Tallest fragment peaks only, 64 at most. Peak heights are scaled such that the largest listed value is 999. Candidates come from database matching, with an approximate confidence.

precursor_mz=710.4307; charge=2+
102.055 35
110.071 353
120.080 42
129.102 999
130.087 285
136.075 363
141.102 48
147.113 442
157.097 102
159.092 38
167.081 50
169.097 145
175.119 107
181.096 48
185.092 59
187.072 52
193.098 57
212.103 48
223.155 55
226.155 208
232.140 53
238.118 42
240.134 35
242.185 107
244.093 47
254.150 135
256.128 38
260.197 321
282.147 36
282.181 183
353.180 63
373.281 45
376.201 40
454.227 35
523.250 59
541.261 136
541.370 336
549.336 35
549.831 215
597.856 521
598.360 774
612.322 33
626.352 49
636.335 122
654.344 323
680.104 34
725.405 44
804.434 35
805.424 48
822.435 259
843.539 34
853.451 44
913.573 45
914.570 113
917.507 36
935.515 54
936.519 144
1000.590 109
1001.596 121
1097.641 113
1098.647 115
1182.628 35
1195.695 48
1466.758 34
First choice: PKPPSATSIPAILK [0.99]
Chemical formula: C66H114N16O18
Calculated mass: 1418.8497 Da
Precursor mass error: -2.0 ppm
Intensity explained: 44%
Source protein: Pre-mRNA-processing factor 19 (PRPF19, Q9UMS4)
Position in protein: 63-76
Order not fixed by the main ion series: P1-K2, P4-S5, A6-I9, P10-A11
Ion assignments:
- y1-H2O, 129.102
- y1-NH3, 130.087
- y1, 147.113
- b2, 226.155
- int(PSA-H2O), 238.118
- y2-H2O, 242.185
- int(PSA), 256.128
- y2, 260.197
- int(PPS), 282.147
- int(IPA), 282.181
- int(PPSA), 353.180
- y3, 373.281
- int(PPSAT), 454.227
- int(PPSATS), 541.261
- y5, 541.370
- y11 2+, 549.336
- y12 2+, 597.856
- y9, 913.573

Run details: Origin (species): Homo sapiens. Peptides were generated by digestion with trypsin. MS2 fragmentation method: HCD.